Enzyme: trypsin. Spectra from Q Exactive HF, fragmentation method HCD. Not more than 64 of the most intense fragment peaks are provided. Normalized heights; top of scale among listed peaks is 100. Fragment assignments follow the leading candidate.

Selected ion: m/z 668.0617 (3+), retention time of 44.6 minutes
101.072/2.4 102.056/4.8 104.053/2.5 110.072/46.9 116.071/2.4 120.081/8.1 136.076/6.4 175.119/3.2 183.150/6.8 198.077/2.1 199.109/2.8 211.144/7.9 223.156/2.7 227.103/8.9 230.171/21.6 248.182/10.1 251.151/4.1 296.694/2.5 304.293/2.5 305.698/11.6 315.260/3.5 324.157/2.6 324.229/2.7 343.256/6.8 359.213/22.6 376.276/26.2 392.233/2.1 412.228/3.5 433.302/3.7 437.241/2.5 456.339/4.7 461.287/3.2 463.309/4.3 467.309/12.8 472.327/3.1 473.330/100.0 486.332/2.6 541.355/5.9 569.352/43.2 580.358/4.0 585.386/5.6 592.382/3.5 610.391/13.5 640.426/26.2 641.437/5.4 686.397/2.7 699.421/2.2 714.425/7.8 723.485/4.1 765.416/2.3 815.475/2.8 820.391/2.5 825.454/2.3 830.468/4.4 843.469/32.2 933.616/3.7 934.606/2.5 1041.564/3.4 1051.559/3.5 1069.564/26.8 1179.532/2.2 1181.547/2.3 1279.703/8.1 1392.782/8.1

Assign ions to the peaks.
473.330: y2
110.072: imm(H)
843.469: b5
1069.564: b7
376.276: y1
230.171: whole tag
610.391: y3
467.309: y6²⁺
305.698: y3²⁺
227.103: int. EP
1279.703: b9
1392.782: b10
211.144: int. PL
714.425: b4
183.150: int. PL-CO
343.256: b1
585.386: b3
102.056: imm(E)
456.339: b2
830.468: y12²⁺
251.151: int. LH
580.358: y8²⁺
933.616: y6
592.382: y3-H2O
1051.559: b7-H2O
315.260: a1
1041.564: a7
461.287: int. PLLH
815.475: a5
199.109: int. EP-CO
223.156: int. LH-CO
324.229: int. PLL
324.157: int. PEP
437.241: int. PEPL
825.454: b5-H2O

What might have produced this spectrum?
[TMT6plex]-LLEEEPEPLLHPK[TMT6plex]
Probability correct: 99%

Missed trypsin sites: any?
Zero.

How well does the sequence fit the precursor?
By calculation the m/z is 668.0590, which means an error of +4.0 ppm.

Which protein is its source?
5-azacytidine induced gene 1 (Predicted), isoform CRA_a (Cep131, A6HLA8), residues 455 to 467.

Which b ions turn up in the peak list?
b1, b2, b3, b4, b5, b7, b9 and b10.